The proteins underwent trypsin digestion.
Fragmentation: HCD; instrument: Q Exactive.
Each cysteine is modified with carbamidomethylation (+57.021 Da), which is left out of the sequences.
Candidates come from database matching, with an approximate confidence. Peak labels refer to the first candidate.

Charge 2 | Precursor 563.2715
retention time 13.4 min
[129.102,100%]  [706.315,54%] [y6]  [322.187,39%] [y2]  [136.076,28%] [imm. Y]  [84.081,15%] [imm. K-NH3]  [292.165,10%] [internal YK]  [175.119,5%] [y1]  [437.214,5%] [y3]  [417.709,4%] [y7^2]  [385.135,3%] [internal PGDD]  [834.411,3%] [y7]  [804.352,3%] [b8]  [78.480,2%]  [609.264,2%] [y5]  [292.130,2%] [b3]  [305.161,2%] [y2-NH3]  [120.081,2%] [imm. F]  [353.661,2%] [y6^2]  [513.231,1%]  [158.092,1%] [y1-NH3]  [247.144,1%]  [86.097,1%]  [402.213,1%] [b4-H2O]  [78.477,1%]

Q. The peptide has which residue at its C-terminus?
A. R = arginine.

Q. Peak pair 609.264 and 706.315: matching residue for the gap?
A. The gap amounts to 97.051; the matching residue is proline (P) at residue mass 97.053.

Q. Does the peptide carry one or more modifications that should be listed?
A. No, nothing to report.

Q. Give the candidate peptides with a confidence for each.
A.
1. AGYKPGDDFR | 99%